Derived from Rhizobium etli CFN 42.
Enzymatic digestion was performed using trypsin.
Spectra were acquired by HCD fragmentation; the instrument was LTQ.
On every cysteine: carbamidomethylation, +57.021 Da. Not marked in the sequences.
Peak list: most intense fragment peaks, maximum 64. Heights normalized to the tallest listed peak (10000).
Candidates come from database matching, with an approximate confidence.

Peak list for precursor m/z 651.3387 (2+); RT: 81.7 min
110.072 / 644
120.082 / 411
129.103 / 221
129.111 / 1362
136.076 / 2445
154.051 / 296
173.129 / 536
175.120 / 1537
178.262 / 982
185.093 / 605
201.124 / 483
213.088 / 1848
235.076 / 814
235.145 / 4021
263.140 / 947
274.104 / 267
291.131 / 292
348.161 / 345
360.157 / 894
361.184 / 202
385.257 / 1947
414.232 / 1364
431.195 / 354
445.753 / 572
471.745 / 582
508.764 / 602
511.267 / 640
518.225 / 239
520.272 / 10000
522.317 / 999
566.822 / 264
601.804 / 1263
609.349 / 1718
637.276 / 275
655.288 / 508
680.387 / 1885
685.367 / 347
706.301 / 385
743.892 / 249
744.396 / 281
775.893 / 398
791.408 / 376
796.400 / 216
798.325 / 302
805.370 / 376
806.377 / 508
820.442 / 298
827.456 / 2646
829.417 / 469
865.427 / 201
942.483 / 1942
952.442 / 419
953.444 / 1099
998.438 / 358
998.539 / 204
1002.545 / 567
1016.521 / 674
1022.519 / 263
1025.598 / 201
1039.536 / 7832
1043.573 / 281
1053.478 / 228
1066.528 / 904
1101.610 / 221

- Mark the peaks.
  [(175.120, "y1"), (385.257, "y3"), (522.317, "y4"), (609.349, "y5"), (680.387, "y6"), (827.456, "y7"), (414.232, "y7^2"), (942.483, "y8"), (471.745, "y8^2"), (1039.536, "y9"), (520.272, "y9^2"), (601.804, "y10^2"), (263.140, "b2"), (1022.519, "y9-NH3"), (511.267, "y9-H2O^2"), (235.145, "a2"), (185.093, "internal PD-CO"), (213.088, "internal PD"), (360.157, "internal PDF"), (431.195, "internal PDFA"), (518.225, "internal PDFAS"), (655.288, "internal PDFASH"), (110.072, "H immonium"), (120.082, "F immonium"), (136.076, "Y immonium")]

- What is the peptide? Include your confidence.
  {"VYPDFASHPLR": "very high"}
Another precursor seems to contribute: SM[Oxidation]IFVTEDGER/2 at m/z 650.30, with b2 235.076, b3 348.161, y3 361.184, y6 706.301, y7 805.370, y8 952.442